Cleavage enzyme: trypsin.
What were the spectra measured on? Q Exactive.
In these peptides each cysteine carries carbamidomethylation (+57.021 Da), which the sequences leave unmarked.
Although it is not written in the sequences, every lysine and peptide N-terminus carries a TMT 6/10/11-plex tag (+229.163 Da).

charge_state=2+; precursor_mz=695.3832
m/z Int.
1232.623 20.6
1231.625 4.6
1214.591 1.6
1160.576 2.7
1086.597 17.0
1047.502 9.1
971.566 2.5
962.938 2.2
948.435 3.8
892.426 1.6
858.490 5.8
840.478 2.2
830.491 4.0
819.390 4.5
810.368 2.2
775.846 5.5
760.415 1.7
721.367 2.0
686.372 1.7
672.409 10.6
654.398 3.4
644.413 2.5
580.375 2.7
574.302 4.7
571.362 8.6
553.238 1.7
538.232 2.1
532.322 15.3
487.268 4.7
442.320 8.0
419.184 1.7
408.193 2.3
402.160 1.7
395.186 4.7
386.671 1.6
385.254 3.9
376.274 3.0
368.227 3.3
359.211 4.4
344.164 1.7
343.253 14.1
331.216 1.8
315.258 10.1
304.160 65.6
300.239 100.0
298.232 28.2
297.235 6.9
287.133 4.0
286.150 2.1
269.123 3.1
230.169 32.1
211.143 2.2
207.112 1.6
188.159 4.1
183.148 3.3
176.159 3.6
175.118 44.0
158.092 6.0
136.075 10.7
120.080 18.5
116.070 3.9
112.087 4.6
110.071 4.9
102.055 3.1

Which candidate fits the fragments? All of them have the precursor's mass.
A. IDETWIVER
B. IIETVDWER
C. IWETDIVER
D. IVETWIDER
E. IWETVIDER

Choice D, IVETWIDER. Totals of matched b and y ions: 5 for A, 5 for B, 5 for C, 13 for D and 8 for E.

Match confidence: 99%
Annotated peaks: y2 = 304.16, y1 = 175.12, intact tag = 230.17, b7 = 1086.60, b1 = 343.25, b4 = 672.41, a1 = 315.26, y8 = 1047.50, b3 = 571.36, b2 = 442.32, y1-NH3 = 158.09, b5 = 858.49, R-NH3 immonium = 112.09, y6 = 819.39, y2-NH3 = 287.13, a5 = 830.49, y7 = 948.44, b4-H2O = 654.40, E immonium = 102.06, a4 = 644.41, b6 = 971.57, b5-H2O = 840.48, y2-H2O = 286.15, y3 = 419.18, prec-H2O^2+ = 686.37, y3-NH3 = 402.16